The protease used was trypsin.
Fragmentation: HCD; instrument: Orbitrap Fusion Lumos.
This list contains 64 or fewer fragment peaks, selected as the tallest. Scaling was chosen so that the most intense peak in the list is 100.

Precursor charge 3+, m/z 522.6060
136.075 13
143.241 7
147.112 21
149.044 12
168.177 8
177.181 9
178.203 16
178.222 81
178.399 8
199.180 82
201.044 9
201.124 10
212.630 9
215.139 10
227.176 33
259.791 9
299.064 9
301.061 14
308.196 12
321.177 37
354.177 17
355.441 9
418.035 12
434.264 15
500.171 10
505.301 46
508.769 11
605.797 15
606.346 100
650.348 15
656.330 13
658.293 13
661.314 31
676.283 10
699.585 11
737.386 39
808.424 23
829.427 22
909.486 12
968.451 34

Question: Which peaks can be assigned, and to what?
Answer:
| m/z | ion |
|---|---|
| 147.112 | y1 |
| 321.177 | y3 |
| 434.264 | y4 |
| 505.301 | y5 |
| 606.346 | y6 |
| 737.386 | y7 |
| 808.424 | y8 |
| 968.451 | y9 |
| 605.797 | y10++ |
| 227.176 | b2 |
| 829.427 | b6 |
| 661.314 | y11-H2O++ |
| 199.180 | a2 |
| 201.124 | LS internal |

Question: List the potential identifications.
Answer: {"LLEK[GG]C[Carbamidomethyl]AMTALSSK": "99%"}

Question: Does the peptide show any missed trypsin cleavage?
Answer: Missed cleavages: none.

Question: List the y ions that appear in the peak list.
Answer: y1, y3, y4, y5, y6, y7, y8, y9 and y10.